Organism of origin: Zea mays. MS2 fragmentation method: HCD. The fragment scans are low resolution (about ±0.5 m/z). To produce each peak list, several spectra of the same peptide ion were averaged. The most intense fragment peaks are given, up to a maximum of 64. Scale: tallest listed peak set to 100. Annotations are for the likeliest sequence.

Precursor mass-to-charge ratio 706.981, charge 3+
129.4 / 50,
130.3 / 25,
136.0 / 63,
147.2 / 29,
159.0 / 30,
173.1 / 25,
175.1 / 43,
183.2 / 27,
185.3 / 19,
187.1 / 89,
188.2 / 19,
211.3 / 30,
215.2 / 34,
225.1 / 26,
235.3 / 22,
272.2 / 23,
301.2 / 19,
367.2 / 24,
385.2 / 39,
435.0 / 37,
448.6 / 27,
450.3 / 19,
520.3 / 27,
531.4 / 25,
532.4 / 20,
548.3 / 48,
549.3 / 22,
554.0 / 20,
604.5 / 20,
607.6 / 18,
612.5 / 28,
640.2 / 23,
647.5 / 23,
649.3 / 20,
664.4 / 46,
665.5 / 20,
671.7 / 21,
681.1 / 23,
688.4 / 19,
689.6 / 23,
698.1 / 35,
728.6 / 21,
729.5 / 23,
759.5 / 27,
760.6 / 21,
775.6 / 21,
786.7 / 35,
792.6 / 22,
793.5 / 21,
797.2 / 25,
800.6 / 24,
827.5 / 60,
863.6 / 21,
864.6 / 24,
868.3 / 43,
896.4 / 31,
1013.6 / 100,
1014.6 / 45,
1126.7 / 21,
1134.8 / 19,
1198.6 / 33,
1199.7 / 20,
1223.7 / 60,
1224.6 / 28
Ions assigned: 175.1 (y1 +R), 450.3 (y3 +C[+57.0215]D), 664.4 (y5 +TL), 827.5 (y6 +Y), 1013.6 (y7 +W), 1126.7 (y8 +L), 1223.7 (y9 +P), 612.5 (y9++), 681.1 (y10++ +H), 786.7 (y12++ +PN), 868.3 (y13++ +Y), 385.2 (b3 +C[+57.0215]SH), 548.3 (b4 +Y), 759.5 (b6 +PN), 896.4 (b7 +H), 554.0 (b9++ +PL), 728.6 (b11++ +WY), 649.3 (b15+++), 272.2 (y2-H2O), 367.2 (b3-H2O), 520.3 (a4), 136.0 (immonium Y), 159.0 (immonium W), 549.3 (b4 isotope), 665.5 (y5 isotope), 1014.6 (y7 isotope), 1224.6 (y9 isotope)
Sequence: C[+57.0215]SHYPNHPLWYTLC[+57.0215]DR [0.99]
Modifications: carbamidomethylation on C1 and carbamidomethylation on C14
Molecular formula: C94H131N27O26S2
Bond coverage: 10 of 15
Order taken from the database: C1-H3, P5-N6, T12-L13, C14-D15